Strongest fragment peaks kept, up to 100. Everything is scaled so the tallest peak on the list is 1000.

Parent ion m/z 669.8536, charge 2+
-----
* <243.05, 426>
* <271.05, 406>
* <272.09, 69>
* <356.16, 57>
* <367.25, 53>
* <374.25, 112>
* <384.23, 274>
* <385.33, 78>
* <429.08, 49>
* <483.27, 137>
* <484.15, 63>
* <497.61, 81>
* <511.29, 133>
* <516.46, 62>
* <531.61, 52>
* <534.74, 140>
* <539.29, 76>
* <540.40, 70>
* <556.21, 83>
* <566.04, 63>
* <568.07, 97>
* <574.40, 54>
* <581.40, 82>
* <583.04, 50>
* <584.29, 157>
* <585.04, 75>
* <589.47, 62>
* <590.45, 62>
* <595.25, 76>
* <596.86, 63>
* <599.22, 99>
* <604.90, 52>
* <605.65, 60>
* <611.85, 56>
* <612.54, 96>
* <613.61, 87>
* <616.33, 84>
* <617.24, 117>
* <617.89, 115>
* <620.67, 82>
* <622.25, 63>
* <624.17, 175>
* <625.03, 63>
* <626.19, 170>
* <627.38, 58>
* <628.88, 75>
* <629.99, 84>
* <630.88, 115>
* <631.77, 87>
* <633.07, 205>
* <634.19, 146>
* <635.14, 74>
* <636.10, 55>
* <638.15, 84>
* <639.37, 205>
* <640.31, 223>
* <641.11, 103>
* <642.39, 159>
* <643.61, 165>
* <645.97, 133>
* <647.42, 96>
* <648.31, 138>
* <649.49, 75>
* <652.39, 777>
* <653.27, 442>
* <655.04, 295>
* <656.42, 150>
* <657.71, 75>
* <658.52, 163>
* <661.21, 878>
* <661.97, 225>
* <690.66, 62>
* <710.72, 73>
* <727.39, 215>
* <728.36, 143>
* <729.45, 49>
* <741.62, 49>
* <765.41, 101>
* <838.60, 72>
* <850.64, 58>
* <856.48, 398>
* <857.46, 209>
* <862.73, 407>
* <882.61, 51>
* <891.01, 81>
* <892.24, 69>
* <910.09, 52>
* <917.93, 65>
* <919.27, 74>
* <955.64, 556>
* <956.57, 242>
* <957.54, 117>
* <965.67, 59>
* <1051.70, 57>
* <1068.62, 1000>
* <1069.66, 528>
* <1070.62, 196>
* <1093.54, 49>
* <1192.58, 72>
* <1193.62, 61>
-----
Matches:
- (+57.02)-NVLVESEHQVK (more likely than not)
Peak assignments:
- y9, 1068.62
- p-18^2, 661.21
- y8, 955.64
- y9 iso1, 1069.66
- a2, 243.05
- b2, 271.05
- y7, 856.48
- b3, 384.23
- y8 iso1, 956.57
- y5, 640.31
- y6, 727.39
- y7 iso1, 857.46
- b4, 483.27
- y4, 511.29
- y3, 374.25
- b3 iso1, 385.33
- b5-17, 595.25
- b10, 1192.58
- y5-18, 622.25
- b10 iso1, 1193.62
- b3-17, 367.25
- b9, 1093.54

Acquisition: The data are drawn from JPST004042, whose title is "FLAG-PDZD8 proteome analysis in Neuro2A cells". Organism of origin: Mus musculus. The sample: strain: Neuro2A; material: cells; extract: anti-FLAG immunoprecipitate, SDS-PAGE separated. Peptides were produced with trypsin as the protease. What were the spectra measured on? LTQ Orbitrap. Expect fragment mass errors of up to 0.5 m/z.